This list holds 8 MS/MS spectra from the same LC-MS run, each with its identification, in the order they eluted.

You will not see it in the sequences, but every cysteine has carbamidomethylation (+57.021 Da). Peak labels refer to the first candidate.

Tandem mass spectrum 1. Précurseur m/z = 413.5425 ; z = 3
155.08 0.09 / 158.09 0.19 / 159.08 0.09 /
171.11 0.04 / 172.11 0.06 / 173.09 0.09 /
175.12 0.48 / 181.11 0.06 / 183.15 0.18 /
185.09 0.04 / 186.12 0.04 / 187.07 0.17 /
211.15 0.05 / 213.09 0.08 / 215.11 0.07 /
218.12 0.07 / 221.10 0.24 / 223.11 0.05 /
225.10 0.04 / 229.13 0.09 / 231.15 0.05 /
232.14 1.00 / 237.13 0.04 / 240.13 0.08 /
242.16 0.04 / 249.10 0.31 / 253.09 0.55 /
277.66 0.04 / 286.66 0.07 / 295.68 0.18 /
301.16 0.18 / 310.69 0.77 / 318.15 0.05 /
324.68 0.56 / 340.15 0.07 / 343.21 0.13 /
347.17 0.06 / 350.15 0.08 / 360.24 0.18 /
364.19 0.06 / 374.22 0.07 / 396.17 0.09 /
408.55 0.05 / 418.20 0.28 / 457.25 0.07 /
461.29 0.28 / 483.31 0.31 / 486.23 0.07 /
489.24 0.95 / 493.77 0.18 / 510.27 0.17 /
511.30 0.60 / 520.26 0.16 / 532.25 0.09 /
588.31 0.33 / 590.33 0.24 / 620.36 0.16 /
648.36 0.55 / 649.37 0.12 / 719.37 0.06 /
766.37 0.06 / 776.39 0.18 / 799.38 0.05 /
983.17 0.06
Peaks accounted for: 253.09 b2 | 175.12 y1 | 461.29 y4 | 590.33 y5 | 158.09 y1-NH3 | 360.24 y3 | 493.77 y9++ | 776.39 y7 | 520.26 b5 | 343.21 y3-NH3 | 350.15 b3 | 286.66 y5-H2O++ | 172.11 y3-NH3++ | 719.37 y6 | 231.15 y4++ | 225.10 a2
Peptide: HDPLGEETGKR
How sure: confident
Also possible: none close
Calculated monoisotopic mass: 1237.6051 Da | Measured neutral mass: 1237.606 Da
Probable second peptide in the scan: SGRPLHVAADGR/3 at m/z 412.56, with 232.14 y2 | 301.16 b3 | 347.17 y3 | 418.20 y4 | 489.24 y5 | 511.30 b5 | 588.31 y6 | 648.36 b6

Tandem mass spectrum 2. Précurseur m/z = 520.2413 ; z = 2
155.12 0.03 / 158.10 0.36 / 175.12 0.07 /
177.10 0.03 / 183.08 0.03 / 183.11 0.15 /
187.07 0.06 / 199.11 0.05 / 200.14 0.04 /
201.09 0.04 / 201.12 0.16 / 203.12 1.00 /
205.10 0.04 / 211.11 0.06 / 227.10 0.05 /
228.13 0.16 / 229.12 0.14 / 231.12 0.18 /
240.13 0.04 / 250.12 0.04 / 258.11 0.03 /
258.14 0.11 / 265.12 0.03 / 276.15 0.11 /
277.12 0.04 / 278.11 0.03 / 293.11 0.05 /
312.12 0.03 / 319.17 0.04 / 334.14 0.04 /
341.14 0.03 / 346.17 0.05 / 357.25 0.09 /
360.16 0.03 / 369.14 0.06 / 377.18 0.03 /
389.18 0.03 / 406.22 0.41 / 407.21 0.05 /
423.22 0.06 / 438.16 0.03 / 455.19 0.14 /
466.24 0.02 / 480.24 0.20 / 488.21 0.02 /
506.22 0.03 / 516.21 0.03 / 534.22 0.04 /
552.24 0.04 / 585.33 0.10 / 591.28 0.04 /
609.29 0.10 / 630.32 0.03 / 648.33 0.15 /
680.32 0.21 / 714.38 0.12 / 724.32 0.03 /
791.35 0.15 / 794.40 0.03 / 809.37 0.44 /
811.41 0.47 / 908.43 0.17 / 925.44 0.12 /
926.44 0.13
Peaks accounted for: 203.12 a2 | 809.37 y7 | 680.32 y6 | 480.24 y4 | 231.12 b2 | 908.43 y8 | 201.12 internal VE-CO | 791.35 y7-H2O | 229.12 internal VE | 258.14 y2-H2O | 276.15 y2 | 609.29 y5 | 423.22 y3 | 211.11 internal VE-H2O | 187.07 internal EG | 201.09 internal EA | 205.10 internal GF | 334.14 internal EGF | 591.28 y5-H2O | 277.12 internal FE | 360.16 b3 | 183.08 internal EA-H2O | 177.10 internal GF-CO | 258.11 internal AEG
Peptide: MVEAEGFEK
How sure: confident
Also possible: none close
Calculated monoisotopic mass: 1038.4692 Da | Measured neutral mass: 1038.468 Da

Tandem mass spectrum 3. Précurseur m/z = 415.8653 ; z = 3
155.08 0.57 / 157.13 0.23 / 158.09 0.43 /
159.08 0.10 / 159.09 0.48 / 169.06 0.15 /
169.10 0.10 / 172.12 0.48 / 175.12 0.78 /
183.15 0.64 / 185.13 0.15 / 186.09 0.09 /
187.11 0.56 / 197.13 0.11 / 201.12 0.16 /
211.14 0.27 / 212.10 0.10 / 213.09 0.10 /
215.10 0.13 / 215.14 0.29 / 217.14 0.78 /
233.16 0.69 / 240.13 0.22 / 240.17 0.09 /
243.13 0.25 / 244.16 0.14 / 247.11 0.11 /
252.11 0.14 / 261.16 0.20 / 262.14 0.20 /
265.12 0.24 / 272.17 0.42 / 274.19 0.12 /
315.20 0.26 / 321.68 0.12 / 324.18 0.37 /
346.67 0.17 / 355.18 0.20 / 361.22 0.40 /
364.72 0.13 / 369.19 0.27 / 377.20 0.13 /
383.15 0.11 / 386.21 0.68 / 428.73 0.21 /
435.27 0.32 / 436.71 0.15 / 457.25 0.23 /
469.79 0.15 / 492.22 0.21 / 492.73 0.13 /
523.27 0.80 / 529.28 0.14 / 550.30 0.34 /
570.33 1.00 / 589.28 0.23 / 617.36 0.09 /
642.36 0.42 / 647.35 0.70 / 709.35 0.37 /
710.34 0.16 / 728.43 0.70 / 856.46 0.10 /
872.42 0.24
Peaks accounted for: 523.27 y4 | 217.14 a2 | 175.12 y1 | 386.21 y3 | 159.09 W immonium | 158.09 y1-NH3 | 272.17 y2 | 709.35 y5 | 369.19 y3-NH3 | 872.42 y6 | 492.22 y7-H2O++ | 355.18 y5++ | 262.14 y4++ | 346.67 y5-NH3++ | 436.71 y6++
Peptide: MIEYWHNPR
How sure: confident
Also possible: none close
Calculated monoisotopic mass: 1244.5761 Da | Measured neutral mass: 1244.574 Da

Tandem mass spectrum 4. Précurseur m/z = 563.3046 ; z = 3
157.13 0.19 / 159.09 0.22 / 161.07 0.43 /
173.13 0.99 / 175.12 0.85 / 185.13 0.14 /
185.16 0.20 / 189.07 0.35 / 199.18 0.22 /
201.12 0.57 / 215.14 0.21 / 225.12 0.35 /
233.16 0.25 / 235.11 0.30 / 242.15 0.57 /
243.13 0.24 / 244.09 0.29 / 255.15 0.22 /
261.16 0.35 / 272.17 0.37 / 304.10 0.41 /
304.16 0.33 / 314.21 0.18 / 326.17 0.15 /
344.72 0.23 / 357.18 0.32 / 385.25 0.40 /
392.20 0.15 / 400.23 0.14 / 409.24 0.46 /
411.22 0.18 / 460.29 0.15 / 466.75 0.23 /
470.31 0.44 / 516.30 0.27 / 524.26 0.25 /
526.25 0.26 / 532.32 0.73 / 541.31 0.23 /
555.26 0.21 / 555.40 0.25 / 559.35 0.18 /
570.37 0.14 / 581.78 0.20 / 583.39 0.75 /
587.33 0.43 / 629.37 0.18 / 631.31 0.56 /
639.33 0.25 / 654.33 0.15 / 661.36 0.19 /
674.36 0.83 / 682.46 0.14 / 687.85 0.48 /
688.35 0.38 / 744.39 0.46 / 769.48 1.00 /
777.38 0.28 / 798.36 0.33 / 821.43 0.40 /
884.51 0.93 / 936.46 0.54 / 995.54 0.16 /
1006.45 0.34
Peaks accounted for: 173.13 a2 | 175.12 y1 | 201.12 b2 | 631.31 y10++ | 687.85 y11++ | 409.24 y6++ | 744.39 y12++ | 524.26 y8++ | 466.75 y7++ | 344.72 y5++ | 581.78 y9++ | 314.21 b3 | 400.23 y6-H2O++
Peptide: SLLLVDDDEPFLRR
How sure: confident
Also possible: none close
Calculated monoisotopic mass: 1686.8941 Da | Measured neutral mass: 1686.892 Da

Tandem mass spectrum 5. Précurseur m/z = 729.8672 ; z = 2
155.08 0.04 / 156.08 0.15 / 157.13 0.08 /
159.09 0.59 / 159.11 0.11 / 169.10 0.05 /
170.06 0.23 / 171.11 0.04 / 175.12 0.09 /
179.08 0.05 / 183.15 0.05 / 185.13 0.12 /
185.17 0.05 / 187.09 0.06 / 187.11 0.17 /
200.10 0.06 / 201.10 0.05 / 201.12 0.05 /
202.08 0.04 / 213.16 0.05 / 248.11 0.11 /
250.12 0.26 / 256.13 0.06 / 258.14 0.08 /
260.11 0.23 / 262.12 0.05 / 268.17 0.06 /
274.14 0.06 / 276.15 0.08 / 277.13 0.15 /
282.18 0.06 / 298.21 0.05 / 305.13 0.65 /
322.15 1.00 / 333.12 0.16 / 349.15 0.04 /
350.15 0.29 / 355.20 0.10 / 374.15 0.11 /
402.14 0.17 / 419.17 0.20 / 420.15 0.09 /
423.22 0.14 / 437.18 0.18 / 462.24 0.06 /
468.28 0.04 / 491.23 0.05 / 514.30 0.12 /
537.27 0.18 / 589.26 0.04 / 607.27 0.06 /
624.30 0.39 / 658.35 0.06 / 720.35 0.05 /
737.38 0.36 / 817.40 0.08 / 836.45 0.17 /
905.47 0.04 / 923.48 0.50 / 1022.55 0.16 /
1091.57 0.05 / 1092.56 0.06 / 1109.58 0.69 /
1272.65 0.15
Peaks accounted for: 322.15 a2 | 1109.58 y10 | 159.09 W immonium | 923.48 y8 | 624.30 y5 | 737.38 y6 | 350.15 b2 | 419.17 b3-H2O | 537.27 y4 | 437.18 b3 | 836.45 y7 | 187.11 internal SV | 1022.55 y9 | 1272.65 y11 | 423.22 y3 | 159.11 internal SV-CO | 276.15 y2 | 258.14 y2-H2O | 256.13 internal SVS-H2O | 607.27 y5-NH3 | 274.14 internal SVS | 462.24 internal LSNF | 1092.56 y10-NH3 | 262.12 internal NF | 201.12 internal LS | 185.17 internal VL-CO | 213.16 internal VL | 1091.57 y10-H2O | 720.35 y6-NH3 | 169.10 internal SV-H2O | 202.08 internal SN | 349.15 internal SNF | 905.47 y8-H2O
Peptide: WYSVSVLSNFEK
How sure: confident
Also possible: none close
Calculated monoisotopic mass: 1457.7191 Da | Measured neutral mass: 1457.720 Da

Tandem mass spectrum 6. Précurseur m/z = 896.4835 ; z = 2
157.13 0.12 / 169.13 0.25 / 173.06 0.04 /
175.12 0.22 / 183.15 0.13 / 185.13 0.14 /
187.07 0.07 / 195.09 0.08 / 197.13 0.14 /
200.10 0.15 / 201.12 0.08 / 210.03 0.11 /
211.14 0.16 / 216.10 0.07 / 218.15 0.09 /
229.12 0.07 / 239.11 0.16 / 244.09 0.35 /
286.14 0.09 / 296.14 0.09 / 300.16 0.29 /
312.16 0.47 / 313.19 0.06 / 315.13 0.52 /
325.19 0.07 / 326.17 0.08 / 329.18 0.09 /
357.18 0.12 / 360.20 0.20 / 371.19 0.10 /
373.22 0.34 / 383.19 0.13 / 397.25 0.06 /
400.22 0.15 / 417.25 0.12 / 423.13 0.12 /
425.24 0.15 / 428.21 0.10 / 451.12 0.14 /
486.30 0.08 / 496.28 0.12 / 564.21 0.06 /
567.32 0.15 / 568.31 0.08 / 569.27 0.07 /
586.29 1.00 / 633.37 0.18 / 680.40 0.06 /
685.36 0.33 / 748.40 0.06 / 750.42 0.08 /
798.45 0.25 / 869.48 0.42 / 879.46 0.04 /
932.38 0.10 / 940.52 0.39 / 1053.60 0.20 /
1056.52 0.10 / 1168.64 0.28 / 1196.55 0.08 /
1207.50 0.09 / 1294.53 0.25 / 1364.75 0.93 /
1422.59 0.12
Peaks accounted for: 586.29 y5 | 1364.75 y13 | 315.13 internal EGQ | 312.16 internal PVD | 869.48 y8 | 940.52 y9 | 244.09 internal DGA | 685.36 y6 | 300.16 b3 | 1168.64 y11 | 798.45 y7 | 169.13 internal PV-CO | 175.12 y1 | 360.20 y3 | 1053.60 y10 | 567.32 internal PVDLAA | 425.24 internal PVDL | 400.22 a5 | 197.13 internal PV | 185.13 b2 | 383.19 internal APVD | 496.28 internal PVDLA | 157.13 a2 | 357.18 b4 | 371.19 internal DLAA | 428.21 b5 | 329.18 a4 | 286.14 internal LDG | 326.17 internal VPE | 201.12 internal LD-CO | 569.27 y5-NH3 | 325.19 internal GAPV | 187.07 internal EG | 229.12 internal LD | 173.06 internal DG
Peptide: ALDGAPVDLAALVPEGQR
How sure: confident
Also possible: none close
Calculated monoisotopic mass: 1790.9527 Da | Measured neutral mass: 1790.952 Da

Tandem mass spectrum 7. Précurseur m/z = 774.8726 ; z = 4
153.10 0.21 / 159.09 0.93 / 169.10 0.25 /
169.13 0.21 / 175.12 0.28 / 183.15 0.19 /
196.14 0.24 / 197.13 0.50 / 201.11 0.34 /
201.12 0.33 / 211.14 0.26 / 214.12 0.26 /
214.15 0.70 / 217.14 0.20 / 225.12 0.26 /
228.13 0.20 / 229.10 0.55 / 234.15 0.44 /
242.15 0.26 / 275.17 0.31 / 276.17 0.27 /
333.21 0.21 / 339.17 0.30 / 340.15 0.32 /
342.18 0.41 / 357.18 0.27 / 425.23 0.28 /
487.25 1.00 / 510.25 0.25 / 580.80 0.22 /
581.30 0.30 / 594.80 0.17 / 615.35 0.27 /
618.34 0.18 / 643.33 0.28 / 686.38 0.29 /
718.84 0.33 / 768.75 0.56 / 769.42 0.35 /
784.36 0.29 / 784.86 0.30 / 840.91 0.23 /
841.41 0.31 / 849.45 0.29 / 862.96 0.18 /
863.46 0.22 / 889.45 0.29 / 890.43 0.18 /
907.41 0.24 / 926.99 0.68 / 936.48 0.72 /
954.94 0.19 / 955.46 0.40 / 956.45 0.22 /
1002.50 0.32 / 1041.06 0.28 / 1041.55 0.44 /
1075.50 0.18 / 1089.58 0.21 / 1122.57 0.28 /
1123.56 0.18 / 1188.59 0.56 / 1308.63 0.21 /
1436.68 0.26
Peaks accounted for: 487.25 y5 | 159.09 W immonium | 1188.59 b12 | 342.18 internal PML | 718.84 y14++ | 1002.50 b11 | 841.41 y16++ isotope | 275.17 y3 | 784.86 y15++ isotope | 686.38 y7 | 849.45 y8 | 784.36 y15++ | 643.33 b13++ | 1122.57 y10 | 425.23 y8++ | 615.35 y6 | 211.14 b2 | 1436.68 y14 | 840.91 y16++ | 1308.63 y12 | 954.94 y18++ | 183.15 a2 | 594.80 b12++
Peptide: IPAPGGHDLSGWPMLMGAGESWYAKPDAGK
How sure: probable
Also possible: none close
Calculated monoisotopic mass: 3095.4633 Da | Measured neutral mass: 3095.461 Da
Probable second peptide in the scan: QIDIGAALQSHVQTELGEVVSK/3 at m/z 774.75, with 234.15 y2 | 242.15 b2 | 333.21 y3 | 357.18 b3 | 618.34 y6 | 1089.58 y10

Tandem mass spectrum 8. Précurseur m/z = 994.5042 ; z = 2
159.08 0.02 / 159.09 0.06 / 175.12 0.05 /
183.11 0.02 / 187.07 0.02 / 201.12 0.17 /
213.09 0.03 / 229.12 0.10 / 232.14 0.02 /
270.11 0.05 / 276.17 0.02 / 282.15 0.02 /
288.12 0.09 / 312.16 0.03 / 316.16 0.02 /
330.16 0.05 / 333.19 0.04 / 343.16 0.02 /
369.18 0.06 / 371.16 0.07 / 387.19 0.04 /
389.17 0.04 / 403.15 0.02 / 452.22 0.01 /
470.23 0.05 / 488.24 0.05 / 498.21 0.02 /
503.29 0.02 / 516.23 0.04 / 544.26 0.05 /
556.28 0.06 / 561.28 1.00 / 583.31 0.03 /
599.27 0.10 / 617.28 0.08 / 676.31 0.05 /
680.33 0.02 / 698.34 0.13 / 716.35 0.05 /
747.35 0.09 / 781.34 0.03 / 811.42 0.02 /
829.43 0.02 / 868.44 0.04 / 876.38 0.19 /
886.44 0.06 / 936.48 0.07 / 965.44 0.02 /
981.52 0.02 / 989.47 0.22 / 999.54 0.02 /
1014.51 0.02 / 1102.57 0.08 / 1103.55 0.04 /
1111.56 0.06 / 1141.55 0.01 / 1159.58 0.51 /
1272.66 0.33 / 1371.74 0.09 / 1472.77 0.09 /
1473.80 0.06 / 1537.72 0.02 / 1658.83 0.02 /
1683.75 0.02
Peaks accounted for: 561.28 y5 | 1159.58 y11 | 1272.66 y12 | 989.47 y9 | 876.38 y8 | 201.12 a2 | 698.34 b7-H2O | 229.12 b2 | 599.27 b6-H2O | 288.12 internal TGE | 747.35 y7 | 1371.74 y13 | 1472.77 y14 | 1102.57 y10 | 617.28 b6 | 369.18 b4-H2O | 886.44 b9 | 175.12 y1 | 676.31 y6 | 716.35 b7 | 488.24 a5 | 544.26 y5-NH3 | 270.11 internal TGE-H2O | 330.16 b3 | 516.23 b5 | 389.17 internal TGET | 387.19 b4 | 868.44 b9-H2O | 333.19 y3 | 312.16 b3-H2O | 213.09 internal DP | 159.08 internal TG | 232.14 y2 | 829.43 b8 | 498.21 b5-H2O | 811.42 b8-H2O | 1658.83 y16 | 187.07 internal GE | 316.16 y3-NH3 | 981.52 b10-H2O | 999.54 b10 | 1141.55 y11-H2O
Peptide: DITGETVLGLIEADPMTGR
How sure: confident
Also possible: none close
Calculated monoisotopic mass: 1986.9932 Da | Measured neutral mass: 1986.994 Da

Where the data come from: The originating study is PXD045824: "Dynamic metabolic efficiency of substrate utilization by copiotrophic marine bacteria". Organisms in this study: Alteromonas macleodii and Ruegeria pomeroyi DSS-3. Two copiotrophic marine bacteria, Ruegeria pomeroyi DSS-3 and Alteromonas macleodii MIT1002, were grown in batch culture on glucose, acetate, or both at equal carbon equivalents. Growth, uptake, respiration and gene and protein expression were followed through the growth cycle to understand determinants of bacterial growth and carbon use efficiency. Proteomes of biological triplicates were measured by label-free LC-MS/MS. Conditions of this sample: strain: DSS-3; material: cells; medium: acetate. Proteolysis: trypsin. Instrument | Orbitrap Fusion.